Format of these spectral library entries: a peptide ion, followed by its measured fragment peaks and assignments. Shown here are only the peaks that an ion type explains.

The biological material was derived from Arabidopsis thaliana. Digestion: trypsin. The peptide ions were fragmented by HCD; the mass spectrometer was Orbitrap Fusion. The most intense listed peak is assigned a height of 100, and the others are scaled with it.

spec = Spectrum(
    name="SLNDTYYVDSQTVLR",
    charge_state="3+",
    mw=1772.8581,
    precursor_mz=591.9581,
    peakList=[(136.076, 99, "immonium Y"), (173.128, 79, "a2"), (175.119, 27, "y1"), (201.124, 21, "b2"), (215.103, 10, "int(VD)"), (230.077, 17, "int(ND)"), (235.145, 10, "int(YV-CO)"), (237.122, 11, "int(TY-CO)"), (263.139, 5, "int(YV)"), (265.117, 9, "int(TY)"), (271.178, 8, "y2-NH3"), (288.203, 14, "y2"), (299.689, 6, "y5-H2O 2+"), (313.114, 26, "int(NDT-H2O)"), (315.166, 6, "b3"), (331.123, 10, "int(NDT)"), (387.272, 23, "y3"), (430.195, 11, "b4"), (488.321, 49, "y4"), (494.188, 7, "int(NDTY)"), (513.227, 11, "b5-H2O"), (531.241, 12, "b5"), (616.382, 28, "y5"), (676.297, 14, "b6-H2O"), (686.386, 6, "y6-NH3"), (694.303, 12, "b6"), (703.410, 54, "y6"), (800.429, 21, "y7-H2O"), (818.438, 100, "y7"), (857.363, 12, "b7"), (899.498, 12, "y8-H2O"), (917.505, 26, "y8"), (1062.558, 8, "y9-H2O"), (1080.569, 13, "y9")]
)
Assignment confidence: very strong

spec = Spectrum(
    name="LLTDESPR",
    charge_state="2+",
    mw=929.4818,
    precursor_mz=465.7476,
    peakList=[(84.044, 4, "immonium E-H2O"), (86.096, 100, "immonium L/I"), (112.087, 1, "immonium R-NH3"), (175.119, 7, "y1"), (187.144, 4, "int(LT-CO)"), (189.087, 2, "int(TD-CO)"), (197.128, 2, "int(LT-H2O)"), (199.180, 57, "a2"), (215.139, 4, "int(LT)"), (217.081, 3, "int(TD)"), (227.175, 14, "b2"), (255.145, 12, "y2-NH3"), (272.172, 6, "y2"), (342.177, 2, "y3-NH3"), (343.660, 2, "y6-H2O 2+"), (359.203, 14, "y3"), (400.202, 6, "y7-H2O 2+"), (456.742, 4, "parent-H2O 2+"), (470.236, 4, "y4-H2O"), (488.246, 33, "y4"), (603.273, 20, "y5"), (686.309, 3, "y6-H2O"), (687.297, 2, "y6-NH3"), (704.319, 85, "y6"), (799.391, 5, "y7-H2O"), (817.404, 14, "y7")]
)
Assignment confidence: very strong

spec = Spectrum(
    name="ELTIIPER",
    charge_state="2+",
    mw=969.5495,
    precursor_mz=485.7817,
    peakList=[(84.044, 6, "immonium E-H2O"), (86.096, 81, "immonium L/I"), (102.055, 7, "a1"), (175.119, 24, "y1"), (199.180, 19, "int(II-CO)"), (215.139, 77, "a2"), (225.123, 8, "b2-H2O"), (227.175, 4, "int(II)"), (243.134, 14, "b2"), (326.171, 24, "b3-H2O"), (344.178, 5, "b3"), (383.207, 4, "y3-H2O"), (384.188, 16, "y3-NH3"), (401.214, 100, "y3"), (439.255, 8, "b4-H2O"), (496.282, 4, "y4-H2O"), (497.273, 6, "y4-NH3"), (514.297, 86, "y4"), (627.382, 37, "y5"), (728.429, 72, "y6")]
)
Assignment confidence: very strong

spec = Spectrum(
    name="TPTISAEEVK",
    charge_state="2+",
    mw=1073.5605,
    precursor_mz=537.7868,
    peakList=[(86.097, 13, "immonium L/I"), (129.103, 11, "y1-H2O"), (130.087, 8, "y1-NH3"), (147.114, 9, "y1"), (171.115, 52, "a2"), (181.099, 10, "b2-H2O"), (199.111, 53, "b2"), (246.185, 31, "y2"), (282.149, 15, "b3-H2O"), (300.158, 15, "b3"), (487.272, 77, "y9 2+"), (528.788, 13, "parent-H2O 2+"), (575.308, 17, "y5"), (662.347, 100, "y6"), (775.434, 46, "y7"), (876.482, 82, "y8")]
)
Assignment confidence: very strong

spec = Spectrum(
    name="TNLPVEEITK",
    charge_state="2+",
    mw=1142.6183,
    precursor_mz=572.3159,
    peakList=[(84.044, 3, "immonium E-H2O"), (84.080, 4, "immonium K-NH3"), (86.096, 22, "immonium L/I"), (129.102, 9, "y1-H2O"), (147.112, 5, "y1"), (188.103, 7, "a2"), (198.086, 3, "b2-H2O"), (199.071, 5, "b2-NH3"), (215.140, 3, "int(IT)"), (216.098, 100, "b2"), (243.132, 4, "int(EI)"), (248.160, 6, "y2"), (326.171, 5, "int(PVE)"), (329.182, 9, "b3"), (361.244, 4, "y3"), (372.176, 3, "int(EEI)"), (408.229, 21, "y7 2+"), (455.213, 19, "int(PVEE)"), (464.773, 3, "y8 2+"), (490.286, 5, "y4"), (568.297, 10, "int(PVEEI)"), (619.326, 9, "y5"), (718.397, 14, "y6"), (815.448, 95, "y7"), (928.529, 15, "y8")]
)
Assignment confidence: very strong

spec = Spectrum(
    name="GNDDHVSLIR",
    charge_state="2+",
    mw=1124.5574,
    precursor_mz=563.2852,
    peakList=[(86.096, 8, "immonium L/I"), (110.071, 23, "immonium H"), (155.045, 6, "b2-NH3"), (158.092, 4, "y1-NH3"), (172.071, 17, "b2"), (175.119, 38, "y1"), (201.123, 2, "int(SL)"), (209.139, 5, "int(HV-CO)"), (225.098, 3, "int(DH-CO)"), (230.077, 3, "int(ND)"), (237.134, 5, "int(HV)"), (253.093, 9, "int(DH)"), (270.072, 6, "b3-NH3"), (271.176, 7, "y2-NH3"), (287.098, 6, "b3"), (288.203, 11, "y2"), (352.162, 3, "int(DHV)"), (362.726, 45, "y6 2+"), (368.119, 6, "int(DDH)"), (401.287, 11, "y3"), (411.234, 5, "y7-H2O 2+"), (420.240, 23, "y7 2+"), (468.748, 5, "y8-H2O 2+"), (477.753, 22, "y8 2+"), (488.318, 100, "y4"), (511.188, 22, "a5"), (521.173, 3, "b5-H2O"), (522.157, 6, "b5-NH3"), (525.769, 3, "y9-H2O 2+"), (526.261, 6, "y9-NH3 2+"), (534.774, 15, "y9 2+"), (539.183, 28, "b5"), (554.280, 25, "parent-H2O 2+"), (554.772, 32, "parent-NH3 2+"), (569.374, 3, "y5-H2O"), (587.386, 81, "y5"), (610.256, 12, "a6"), (621.227, 3, "b6-NH3"), (638.250, 15, "b6"), (707.273, 3, "b7-H2O"), (724.443, 36, "y6"), (725.281, 6, "b7"), (820.354, 6, "b8-H2O"), (838.363, 7, "b8"), (839.468, 17, "y7"), (951.448, 4, "b9"), (954.494, 17, "y8")]
)
Assignment confidence: very strong